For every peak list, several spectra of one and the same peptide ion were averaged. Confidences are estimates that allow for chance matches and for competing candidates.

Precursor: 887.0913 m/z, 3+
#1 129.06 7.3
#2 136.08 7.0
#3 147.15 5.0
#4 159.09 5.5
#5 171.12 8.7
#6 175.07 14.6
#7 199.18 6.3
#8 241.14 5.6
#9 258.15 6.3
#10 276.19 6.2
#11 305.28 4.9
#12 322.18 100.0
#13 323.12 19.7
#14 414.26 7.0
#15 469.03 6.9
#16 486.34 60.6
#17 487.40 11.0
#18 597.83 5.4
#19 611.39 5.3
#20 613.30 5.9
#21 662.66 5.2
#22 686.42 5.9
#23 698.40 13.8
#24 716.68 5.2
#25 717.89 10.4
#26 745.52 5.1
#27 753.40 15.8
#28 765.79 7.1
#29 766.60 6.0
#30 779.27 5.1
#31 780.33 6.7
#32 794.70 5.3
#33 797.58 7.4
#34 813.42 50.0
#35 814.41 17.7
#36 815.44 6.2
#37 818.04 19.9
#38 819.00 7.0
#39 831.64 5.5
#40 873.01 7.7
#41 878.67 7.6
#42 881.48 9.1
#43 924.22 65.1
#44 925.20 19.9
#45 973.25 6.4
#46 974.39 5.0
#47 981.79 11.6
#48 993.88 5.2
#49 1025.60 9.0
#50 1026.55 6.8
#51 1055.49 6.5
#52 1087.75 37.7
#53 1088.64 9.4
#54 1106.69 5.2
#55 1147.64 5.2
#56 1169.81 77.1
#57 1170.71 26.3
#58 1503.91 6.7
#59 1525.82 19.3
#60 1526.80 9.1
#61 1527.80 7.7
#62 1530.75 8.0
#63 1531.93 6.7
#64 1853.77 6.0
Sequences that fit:
  TRIDPDDPDAEQVESVRGEIDFR: 90%
Mods: none; Molecular formula: C111H175N33O43; Monoisotopic mass: 2658.2522 Da; Share of listed intensity explained: 61%; Cleavages seen: 9 of 22; Stretches of unproven order: T1-R2, I3-D4, P5-D6, P8-D9, A10-E11, Q12-E19, I20-D21
Assigned peaks: y1 (175.07), b2-NH3 (241.14), b2 (258.15), y2-NH3 (305.28), y2 (322.18), b4 (486.34), b4 iso1 (487.40), b11^2+ (613.30), b6 (698.40), y12^2+ or b13-H2O^2+ (717.89), b7 (813.42), b7 iso1 (814.41), y14^2+ (818.04), parent-H2O^3+ (881.48), y16^2+ (924.22), y17^2+ (981.79), b9 (1025.60), b9 iso1 (1026.55), b19^2+ (1055.49), y19^2+ (1087.75), b21^2+ (1169.81)

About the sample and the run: The sample was taken from Zea mays. Fragmentation mode: HCD. MS2 resolution: low (0.5 m/z tolerance).